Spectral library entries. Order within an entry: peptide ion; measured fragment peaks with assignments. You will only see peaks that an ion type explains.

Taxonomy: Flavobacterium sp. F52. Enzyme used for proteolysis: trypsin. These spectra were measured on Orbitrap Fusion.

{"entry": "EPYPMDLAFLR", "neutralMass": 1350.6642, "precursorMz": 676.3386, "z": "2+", "Mz": [261.124, 344.128, 372.157, 435.270, 457.212, 469.205, 481.759, 506.306, 563.289, 611.812, 619.391, 667.831, 715.273, 734.418, 865.457, 962.510, 1125.569], "relInt": [5, 10, 7, 18, 7, 9, 94, 29, 28, 4, 27, 4, 15, 68, 36, 100, 9], "assignment": ["int PY", "int PMD", "b3-H2O", "y3", "int PMDL", "b4-H2O", "y8++", "y4", "y9++", "y10++", "y5", "parent-NH3++", "b6-H2O", "y6", "y7", "y8", "y9"]}
Est. probability: 0.99

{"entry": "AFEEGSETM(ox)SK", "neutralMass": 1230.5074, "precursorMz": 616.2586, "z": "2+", "Mz": [348.159, 378.163, 477.203, 482.225, 580.740, 611.270, 691.324, 698.303, 755.320, 820.370, 884.364, 949.411, 995.392, 1013.410], "relInt": [18, 6, 13, 21, 18, 14, 22, 16, 100, 14, 68, 15, 7, 49], "assignment": ["b3", "y7++", "b4", "y4", "y10++", "y5", "y7-CH4SO", "y6", "y7", "y8-CH4SO", "y8", "y9-CH4SO", "y9-H2O", "y9"]}
Est. probability: 0.99

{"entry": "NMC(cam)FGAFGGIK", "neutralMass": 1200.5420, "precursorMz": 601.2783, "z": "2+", "Mz": [218.097, 246.092, 276.133, 292.079, 365.127, 374.238, 389.094, 406.118, 436.164, 470.227, 478.734, 521.307, 544.256, 592.341, 649.363, 796.430, 939.436, 956.462], "relInt": [5, 6, 3, 3, 5, 14, 3, 18, 3, 3, 8, 20, 4, 7, 99, 100, 6, 90], "assignment": ["a2", "b2", "int FGA", "int MC(cam)", "int C(cam)FG", "y4", "b3-NH3", "b3", "int C(cam)FGA", "y9-NH3++", "y9++", "y5", "y10++", "y6", "y7", "y8", "y9-NH3", "y9"]}
Est. probability: 0.99